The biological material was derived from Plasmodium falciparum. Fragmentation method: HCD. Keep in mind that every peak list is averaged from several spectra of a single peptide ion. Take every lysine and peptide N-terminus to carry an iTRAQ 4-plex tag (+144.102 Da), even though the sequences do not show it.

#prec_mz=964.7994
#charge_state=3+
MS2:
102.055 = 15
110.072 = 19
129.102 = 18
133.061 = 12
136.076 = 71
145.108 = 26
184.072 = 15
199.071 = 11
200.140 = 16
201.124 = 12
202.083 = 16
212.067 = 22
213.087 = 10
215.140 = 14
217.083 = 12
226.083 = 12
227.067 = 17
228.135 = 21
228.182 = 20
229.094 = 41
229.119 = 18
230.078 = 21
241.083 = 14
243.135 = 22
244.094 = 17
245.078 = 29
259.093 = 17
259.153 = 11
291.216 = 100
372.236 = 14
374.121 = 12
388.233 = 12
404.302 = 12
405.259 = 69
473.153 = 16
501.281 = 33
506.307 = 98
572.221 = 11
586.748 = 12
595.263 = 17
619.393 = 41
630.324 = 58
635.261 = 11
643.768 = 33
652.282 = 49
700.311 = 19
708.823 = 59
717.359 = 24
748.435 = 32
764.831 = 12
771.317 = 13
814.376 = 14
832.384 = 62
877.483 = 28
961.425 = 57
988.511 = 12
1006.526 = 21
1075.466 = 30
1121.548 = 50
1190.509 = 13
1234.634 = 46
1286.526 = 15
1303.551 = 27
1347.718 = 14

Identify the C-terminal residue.
K, lysine.

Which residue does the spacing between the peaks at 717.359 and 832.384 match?
The step is 115.025; aspartate (D) has residue mass 115.027 and matches it.

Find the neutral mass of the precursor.
Subtract 1.00728 from the m/z and multiply the result by 3: 2891.376 Da.

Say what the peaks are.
{"291.216": "y1 +K", "405.259": "y2 +N", "506.307": "y3 +T", "619.393": "y4 +I", "748.435": "y5 +E", "877.483": "y6 +E", "1006.526": "y7 +E", "1121.548": "y8 +D", "1234.634": "y9 +L", "1347.718": "y10 +I", "372.236": "b2 +LN", "501.281": "b3 +E", "630.324": "b4 +E", "717.359": "b5 +S", "832.384": "b6 +D", "961.425": "b7 +E", "1075.466": "b8 +N", "1303.551": "b10 +NN", "388.233": "y2-NH3", "988.511": "y7-H2O", "814.376": "b6-H2O", "1286.526": "b10-NH3", "199.071": "int(ES-H2O)", "200.140": "int(NL-CO)", "201.124": "int(LD-CO)", "215.140": "int(IT)", "217.083": "int(ES)", "226.083": "int(NE-H2O)", "227.067": "int(DE-H2O)", "228.135": "int(NL)", "229.094": "int(NN)", "229.119": "int(LD)", "241.083": "int(EE-H2O)", "243.135": "int(LE)", "244.094": "int(NE)", "245.078": "int(DE)", "259.093": "int(EE)", "374.121": "int(DEE)", "102.055": "E immonium", "145.108": "intact tag"}

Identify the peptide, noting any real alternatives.
LNEESDENNNLEILDEEEITNK - 0.99

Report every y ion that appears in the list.
y1, y2, y3, y4, y5, y6, y7, y8, y9 and y10.